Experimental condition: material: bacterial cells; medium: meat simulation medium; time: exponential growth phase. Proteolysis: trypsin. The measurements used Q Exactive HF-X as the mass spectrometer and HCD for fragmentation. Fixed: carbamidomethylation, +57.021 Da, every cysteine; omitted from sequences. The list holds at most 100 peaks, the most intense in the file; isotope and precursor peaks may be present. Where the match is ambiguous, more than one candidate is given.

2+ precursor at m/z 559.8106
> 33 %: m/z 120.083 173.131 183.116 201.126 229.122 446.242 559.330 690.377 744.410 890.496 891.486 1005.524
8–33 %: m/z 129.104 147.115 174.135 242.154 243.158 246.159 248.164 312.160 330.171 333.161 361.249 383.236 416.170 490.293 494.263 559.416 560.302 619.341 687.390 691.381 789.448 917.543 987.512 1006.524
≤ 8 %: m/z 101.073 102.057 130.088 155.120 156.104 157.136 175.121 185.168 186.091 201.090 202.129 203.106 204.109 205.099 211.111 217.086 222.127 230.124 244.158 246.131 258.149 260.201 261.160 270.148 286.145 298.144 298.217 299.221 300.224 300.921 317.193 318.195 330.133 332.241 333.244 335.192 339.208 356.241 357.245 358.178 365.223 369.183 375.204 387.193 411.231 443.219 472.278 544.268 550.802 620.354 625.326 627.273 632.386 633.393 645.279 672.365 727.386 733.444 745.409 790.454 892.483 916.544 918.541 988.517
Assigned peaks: {"201.126": "a2+", "690.377": "y6+", "229.122": "b2+", "890.496": "y8+", "1005.524": "y9+", "789.448": "y7+", "312.160": "b3-H2O+", "330.171": "b3+", "691.381": "y6+ iso1", "619.341": "y5+", "987.512": "y9-H2O+", "248.164": "y2+", "490.293": "y4+", "147.115": "y1+", "361.249": "y3+", "129.104": "y1-H2O+", "494.263": "y9-H2O++", "1006.524": "y9+ iso1", "211.111": "b2-H2O+", "330.133": "int. AEE", "790.454": "y7+ iso1", "217.086": "int. DT", "201.090": "int. AE", "202.129": "a2+ iso1", "988.517": "y9-H2O+ iso1", "411.231": "b4-H2O+", "443.219": "int. AEEL", "130.088": "y1-NH3+", "387.193": "int. DTVA", "230.124": "b2+ iso1", "550.802": "prec-H2O++", "102.057": "immonium E", "672.365": "y6-H2O+"}
Peptide call: IDTVAEELTK, probability 0.99
Modifications: none; Elemental formula: C48H83N11O19; Precursor error: +17.8 ppm; Bond coverage: 9 of 9; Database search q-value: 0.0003; Protein: 3-phosphoshikimate 1-carboxyvinyltransferase (aroA, A0A2X0RXE0); Protein's organism: Brochothrix thermosphacta; Measured neutral mass: 1117.607 Da; Order not shown by the fragments: none